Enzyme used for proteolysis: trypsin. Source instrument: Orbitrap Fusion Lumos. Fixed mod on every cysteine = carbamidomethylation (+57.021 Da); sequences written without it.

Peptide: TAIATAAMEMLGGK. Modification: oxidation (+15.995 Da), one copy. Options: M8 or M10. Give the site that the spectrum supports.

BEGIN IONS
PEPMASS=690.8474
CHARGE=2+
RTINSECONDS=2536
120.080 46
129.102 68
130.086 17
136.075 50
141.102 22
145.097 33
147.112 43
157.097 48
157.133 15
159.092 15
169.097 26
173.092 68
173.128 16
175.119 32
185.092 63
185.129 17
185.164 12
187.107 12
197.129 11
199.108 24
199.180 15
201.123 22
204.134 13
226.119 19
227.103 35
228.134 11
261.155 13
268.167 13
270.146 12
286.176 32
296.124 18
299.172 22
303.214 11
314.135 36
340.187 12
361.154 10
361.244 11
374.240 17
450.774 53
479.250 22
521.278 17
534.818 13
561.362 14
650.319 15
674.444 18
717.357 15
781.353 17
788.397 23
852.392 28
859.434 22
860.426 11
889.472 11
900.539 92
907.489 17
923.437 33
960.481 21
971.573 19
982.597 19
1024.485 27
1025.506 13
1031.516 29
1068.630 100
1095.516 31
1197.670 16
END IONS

Modification site M10, peptide TAIATAAMEM[Oxidation]LGGK. Take y5 at 521.278, y6 at 650.319 and b9 at 860.426: this evidence fits M10 and not M8.

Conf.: 0.99
What each peak is: y1-H2O = 129.102; y1-NH3 = 130.086; a2 = 145.097; y1 = 147.112; b2 = 173.092; y2-NH3 = 187.107; y2 = 204.134; int(LGG) = 228.134; y3 = 261.155; b3-H2O = 268.167; b3 = 286.176; y4 = 374.240; y5 = 521.278; y6 = 650.319; y7-CH4SO = 717.357; y7 = 781.353; y8-CH4SO = 788.397; y8 = 852.392; y9-CH4SO = 859.434; b9 = 860.426; y9 = 923.437; y10-CH4SO = 960.481; y10 = 1024.485; y11-CH4SO = 1031.516; y11 = 1095.516